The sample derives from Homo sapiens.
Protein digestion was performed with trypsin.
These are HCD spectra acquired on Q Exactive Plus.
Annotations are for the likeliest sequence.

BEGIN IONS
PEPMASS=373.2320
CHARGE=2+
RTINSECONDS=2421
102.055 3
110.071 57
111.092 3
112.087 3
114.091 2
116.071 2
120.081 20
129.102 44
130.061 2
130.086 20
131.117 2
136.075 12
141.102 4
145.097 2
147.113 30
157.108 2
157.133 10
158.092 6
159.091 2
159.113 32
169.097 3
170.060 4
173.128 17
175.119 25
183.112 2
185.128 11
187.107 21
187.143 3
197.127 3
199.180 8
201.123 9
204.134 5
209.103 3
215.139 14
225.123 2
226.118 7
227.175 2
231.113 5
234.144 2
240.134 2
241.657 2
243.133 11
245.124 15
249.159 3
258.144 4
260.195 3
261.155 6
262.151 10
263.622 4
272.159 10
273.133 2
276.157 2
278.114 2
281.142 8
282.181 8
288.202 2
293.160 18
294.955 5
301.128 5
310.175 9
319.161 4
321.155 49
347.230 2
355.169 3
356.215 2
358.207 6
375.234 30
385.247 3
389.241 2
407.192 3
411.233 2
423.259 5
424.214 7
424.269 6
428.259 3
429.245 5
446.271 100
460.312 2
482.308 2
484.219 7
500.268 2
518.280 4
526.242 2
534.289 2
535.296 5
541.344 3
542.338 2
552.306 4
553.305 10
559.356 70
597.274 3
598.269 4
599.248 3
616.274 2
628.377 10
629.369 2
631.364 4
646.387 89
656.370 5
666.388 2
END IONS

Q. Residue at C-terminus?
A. Arginine, i.e. R.

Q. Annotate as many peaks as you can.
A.
y1 +R: 175.119
y2 +S: 262.151
y3 +I: 375.234
y4 +A: 446.271
y5 +I: 559.356
y6 +S: 646.387
b2 +VS: 187.107
y1-H2O: 157.108
y1-NH3: 158.092
y2-NH3: 245.124
y3-NH3: 358.207
y4-H2O: 428.259
y4-NH3: 429.245
y5-H2O: 541.344
y6-H2O: 628.377
b2-H2O: 169.097
b3-H2O: 282.181
a2: 159.113
IA-CO internal: 157.133
SI-CO internal: 173.128
SI-H2O internal: 183.112
IA internal: 185.128
SI internal: 201.123
SIA internal: 272.159
imm R-NH3: 112.087

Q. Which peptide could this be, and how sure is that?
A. {"VSIAISR": "secure, 99%"}

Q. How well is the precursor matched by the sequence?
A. A theoretical m/z of 373.2320 puts the error at +0.1 ppm.

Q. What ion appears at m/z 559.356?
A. You are looking at y5 at m/z 559.356, which corresponds to the last 5 residues (IAISR), charge 1+.

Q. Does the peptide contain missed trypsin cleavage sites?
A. No, none.